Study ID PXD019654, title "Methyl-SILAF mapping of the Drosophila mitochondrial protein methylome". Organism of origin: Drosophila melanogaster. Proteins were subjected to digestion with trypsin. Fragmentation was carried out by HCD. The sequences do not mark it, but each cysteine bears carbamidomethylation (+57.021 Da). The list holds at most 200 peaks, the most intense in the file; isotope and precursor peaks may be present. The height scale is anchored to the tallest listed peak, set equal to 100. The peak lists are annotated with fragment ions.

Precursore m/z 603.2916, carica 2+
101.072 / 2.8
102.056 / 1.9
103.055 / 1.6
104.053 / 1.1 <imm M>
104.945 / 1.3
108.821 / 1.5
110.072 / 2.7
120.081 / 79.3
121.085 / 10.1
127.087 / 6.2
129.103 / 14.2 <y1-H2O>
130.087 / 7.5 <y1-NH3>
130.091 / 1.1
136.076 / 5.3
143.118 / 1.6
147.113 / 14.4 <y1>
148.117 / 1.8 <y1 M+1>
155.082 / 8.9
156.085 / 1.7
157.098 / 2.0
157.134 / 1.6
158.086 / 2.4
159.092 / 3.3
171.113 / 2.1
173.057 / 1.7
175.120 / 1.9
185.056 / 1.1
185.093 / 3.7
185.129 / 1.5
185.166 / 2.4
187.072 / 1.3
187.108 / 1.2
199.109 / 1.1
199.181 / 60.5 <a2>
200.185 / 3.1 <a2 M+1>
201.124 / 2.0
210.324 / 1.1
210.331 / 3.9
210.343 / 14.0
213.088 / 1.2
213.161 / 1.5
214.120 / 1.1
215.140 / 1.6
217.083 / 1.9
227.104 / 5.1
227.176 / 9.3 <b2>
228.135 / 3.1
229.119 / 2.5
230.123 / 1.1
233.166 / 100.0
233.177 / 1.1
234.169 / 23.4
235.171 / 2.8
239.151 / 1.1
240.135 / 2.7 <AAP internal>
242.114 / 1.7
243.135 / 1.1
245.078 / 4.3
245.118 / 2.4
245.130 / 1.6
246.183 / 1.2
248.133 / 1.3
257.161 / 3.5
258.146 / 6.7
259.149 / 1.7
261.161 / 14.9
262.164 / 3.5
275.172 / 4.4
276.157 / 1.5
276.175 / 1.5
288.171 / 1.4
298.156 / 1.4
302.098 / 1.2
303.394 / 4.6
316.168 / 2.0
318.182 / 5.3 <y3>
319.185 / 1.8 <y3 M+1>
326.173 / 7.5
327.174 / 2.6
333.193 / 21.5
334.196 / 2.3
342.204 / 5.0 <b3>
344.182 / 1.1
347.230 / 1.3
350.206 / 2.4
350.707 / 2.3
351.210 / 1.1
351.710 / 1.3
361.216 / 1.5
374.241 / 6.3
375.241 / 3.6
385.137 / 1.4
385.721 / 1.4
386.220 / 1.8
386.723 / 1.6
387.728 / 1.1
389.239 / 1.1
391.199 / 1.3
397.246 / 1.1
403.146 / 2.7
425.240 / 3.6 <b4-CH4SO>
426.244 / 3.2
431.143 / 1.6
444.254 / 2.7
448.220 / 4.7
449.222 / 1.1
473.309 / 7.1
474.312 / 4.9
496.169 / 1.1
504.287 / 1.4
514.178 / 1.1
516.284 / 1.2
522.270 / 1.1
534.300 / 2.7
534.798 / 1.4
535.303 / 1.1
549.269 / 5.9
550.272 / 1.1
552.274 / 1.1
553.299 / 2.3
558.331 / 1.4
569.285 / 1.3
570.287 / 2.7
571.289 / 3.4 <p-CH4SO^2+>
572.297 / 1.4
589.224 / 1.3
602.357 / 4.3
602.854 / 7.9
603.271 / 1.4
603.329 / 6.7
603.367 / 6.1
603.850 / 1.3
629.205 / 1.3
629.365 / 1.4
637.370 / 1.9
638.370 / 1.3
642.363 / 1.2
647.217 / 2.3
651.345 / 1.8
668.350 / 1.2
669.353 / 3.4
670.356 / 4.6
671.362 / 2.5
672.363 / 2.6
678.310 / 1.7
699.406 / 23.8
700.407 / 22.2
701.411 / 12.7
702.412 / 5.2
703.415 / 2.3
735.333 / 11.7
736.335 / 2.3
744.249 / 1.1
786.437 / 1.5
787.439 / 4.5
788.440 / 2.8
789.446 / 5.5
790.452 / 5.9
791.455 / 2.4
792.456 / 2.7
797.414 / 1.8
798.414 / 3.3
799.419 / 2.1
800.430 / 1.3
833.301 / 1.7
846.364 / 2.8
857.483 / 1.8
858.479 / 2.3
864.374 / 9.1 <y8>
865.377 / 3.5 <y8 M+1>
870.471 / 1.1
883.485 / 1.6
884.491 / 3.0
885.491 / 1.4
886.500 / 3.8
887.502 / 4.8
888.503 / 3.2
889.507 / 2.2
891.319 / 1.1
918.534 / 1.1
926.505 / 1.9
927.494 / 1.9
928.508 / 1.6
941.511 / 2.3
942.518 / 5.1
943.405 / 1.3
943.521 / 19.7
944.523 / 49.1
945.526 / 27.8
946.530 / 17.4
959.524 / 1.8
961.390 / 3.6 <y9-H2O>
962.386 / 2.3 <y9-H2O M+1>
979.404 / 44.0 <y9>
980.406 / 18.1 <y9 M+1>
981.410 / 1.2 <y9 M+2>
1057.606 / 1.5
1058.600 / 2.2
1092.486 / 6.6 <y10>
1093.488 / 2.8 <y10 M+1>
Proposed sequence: ILDM[Oxidation]CAAPGNK
Match confidence: moderate
Neutral mass: 1204.569 Da